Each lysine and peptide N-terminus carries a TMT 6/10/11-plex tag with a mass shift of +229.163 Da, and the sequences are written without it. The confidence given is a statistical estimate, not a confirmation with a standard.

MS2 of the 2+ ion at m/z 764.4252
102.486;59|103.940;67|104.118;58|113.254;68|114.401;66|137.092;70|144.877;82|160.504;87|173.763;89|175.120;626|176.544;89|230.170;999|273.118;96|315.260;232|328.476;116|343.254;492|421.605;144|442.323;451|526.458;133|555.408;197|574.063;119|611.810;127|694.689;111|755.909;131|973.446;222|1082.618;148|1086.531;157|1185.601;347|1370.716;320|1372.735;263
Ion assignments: 175.12 y(1) +R | 973.45 y(10) | 1086.53 y(11) +I | 1185.60 y(12) +V | 343.25 b(1) +L | 442.32 b(2) +V | 555.41 b(3) +I | 1082.62 b(9) | 273.12 y(2)-NH3 | 315.26 a(1) | 755.91 precursor-NH3++ | 230.17 whole tag
Top hit: LVINNGNGAVGDR
Assignment confidence: good
Monoisotopic mass: 1526.8368 Da
Mass error: -0.6 ppm
Intensity explained: 66%
Cleavages seen: 5 of 12
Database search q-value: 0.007
Protein: CD44 antigen (CD44, Q28284)
Protein's organism: Canis lupus
Measured neutral mass: 1526.836 Da
Order not shown by the fragments: N4-A9, V10-D12

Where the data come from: The sample originates from Canis lupus familiaris. Peptides were generated by digestion with trypsin. Spectrometer: Orbitrap Fusion Lumos.